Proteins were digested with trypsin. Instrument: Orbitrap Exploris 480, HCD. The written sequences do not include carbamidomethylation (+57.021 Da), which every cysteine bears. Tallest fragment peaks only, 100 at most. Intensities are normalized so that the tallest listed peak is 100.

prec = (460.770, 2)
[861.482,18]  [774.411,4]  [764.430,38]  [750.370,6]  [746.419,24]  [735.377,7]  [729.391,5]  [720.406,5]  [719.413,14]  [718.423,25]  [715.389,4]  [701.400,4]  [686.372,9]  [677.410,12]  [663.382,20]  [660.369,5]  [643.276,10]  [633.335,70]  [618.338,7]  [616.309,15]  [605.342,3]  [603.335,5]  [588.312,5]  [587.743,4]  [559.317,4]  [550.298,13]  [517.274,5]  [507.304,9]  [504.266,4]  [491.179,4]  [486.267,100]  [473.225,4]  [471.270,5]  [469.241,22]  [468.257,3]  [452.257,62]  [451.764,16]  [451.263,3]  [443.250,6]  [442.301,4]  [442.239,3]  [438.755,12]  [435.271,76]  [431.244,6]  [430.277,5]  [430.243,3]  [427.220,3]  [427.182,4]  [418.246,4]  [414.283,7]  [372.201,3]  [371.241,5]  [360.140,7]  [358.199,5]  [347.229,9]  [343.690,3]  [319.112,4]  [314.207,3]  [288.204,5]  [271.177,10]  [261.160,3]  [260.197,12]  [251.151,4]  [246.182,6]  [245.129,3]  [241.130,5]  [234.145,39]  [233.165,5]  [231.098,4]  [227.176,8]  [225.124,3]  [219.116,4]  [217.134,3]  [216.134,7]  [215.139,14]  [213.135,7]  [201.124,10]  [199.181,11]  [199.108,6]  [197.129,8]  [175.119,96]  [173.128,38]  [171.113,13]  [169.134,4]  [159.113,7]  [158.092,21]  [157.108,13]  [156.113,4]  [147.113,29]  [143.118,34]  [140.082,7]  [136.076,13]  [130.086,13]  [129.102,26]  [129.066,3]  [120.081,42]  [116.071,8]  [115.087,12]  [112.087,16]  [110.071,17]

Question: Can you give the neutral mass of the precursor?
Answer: The value is 919.525 Da, the product of (m/z − 1.00728) and 2.

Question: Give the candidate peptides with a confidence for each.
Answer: RTIDFIR
Posterior probability: 0.99

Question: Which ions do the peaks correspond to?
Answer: 486.267 b4 | 175.119 y1 | 435.271 y3 | 633.335 b5 | 452.257 prec-NH3++ | 120.081 imm F | 764.430 y6 | 718.423 a6 | 746.419 b6 | 469.241 b4-NH3 | 158.092 y1-NH3 | 663.382 y5 | 451.764 prec-H2O++ | 112.087 imm R-NH3 | 616.309 b5-NH3 | 215.139 int. TI | 550.298 y4 | 157.108 y1-H2O | 271.177 y2-NH3 | 197.129 int. TI-H2O | 288.204 y2 | 233.165 int. FI-CO | 729.391 b6-NH3 | 371.241 b3 | 241.130 b2-NH3 | 418.246 y3-NH3 | 468.257 b4-H2O | 261.160 int. FI | 605.342 a5